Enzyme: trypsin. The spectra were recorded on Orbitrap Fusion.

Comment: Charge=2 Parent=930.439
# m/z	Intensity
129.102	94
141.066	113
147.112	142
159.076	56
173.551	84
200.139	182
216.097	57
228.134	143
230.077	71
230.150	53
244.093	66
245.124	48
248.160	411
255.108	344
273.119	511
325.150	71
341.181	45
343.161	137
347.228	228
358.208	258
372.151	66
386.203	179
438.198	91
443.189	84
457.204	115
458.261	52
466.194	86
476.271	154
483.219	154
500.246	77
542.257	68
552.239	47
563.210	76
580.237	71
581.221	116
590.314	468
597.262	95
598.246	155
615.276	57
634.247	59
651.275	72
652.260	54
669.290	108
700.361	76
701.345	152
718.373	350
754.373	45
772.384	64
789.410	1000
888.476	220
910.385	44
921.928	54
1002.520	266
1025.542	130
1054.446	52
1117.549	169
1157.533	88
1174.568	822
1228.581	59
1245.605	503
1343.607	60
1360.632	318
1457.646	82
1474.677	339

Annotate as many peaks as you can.
147.112	y1
248.160	y2
347.228	y3
476.271	y4
590.314	y5
718.373	y6
789.410	y7
888.476	y8
1002.520	y9
1117.549	y10
1174.568	y11
1245.605	y12
1360.632	y13
1474.677	y14
159.076	b2
273.119	b3
386.203	b4
500.246	b5
615.276	b6
129.102	y1-H2O
230.150	y2-H2O
458.261	y4-H2O
700.361	y6-H2O
701.345	y6-NH3
772.384	y7-NH3
1157.533	y11-NH3
1228.581	y12-NH3
1343.607	y13-NH3
1457.646	y14-NH3
141.066	b2-H2O
255.108	b3-H2O
483.219	b5-NH3
597.262	b6-H2O
598.246	b6-NH3
669.290	b7-NH3
1054.446	b11-NH3
245.124	a3
358.208	a4
921.928	precursor-NH3²⁺
200.139	NL-CO internal
216.097	TN internal
228.134	NL internal
230.077	ND internal
244.093	NE internal
343.161	LND internal
372.151	QNE internal
443.189	AQNE internal
457.204	NLND internal

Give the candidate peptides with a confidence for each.
1. GTNLNDAGDNVAQNEVTK	confident

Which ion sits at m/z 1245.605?
That peak, m/z 1245.605, is y12: the last 12 residues (AGDNVAQNEVTK), charge 1+.

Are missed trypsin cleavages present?
No site was missed.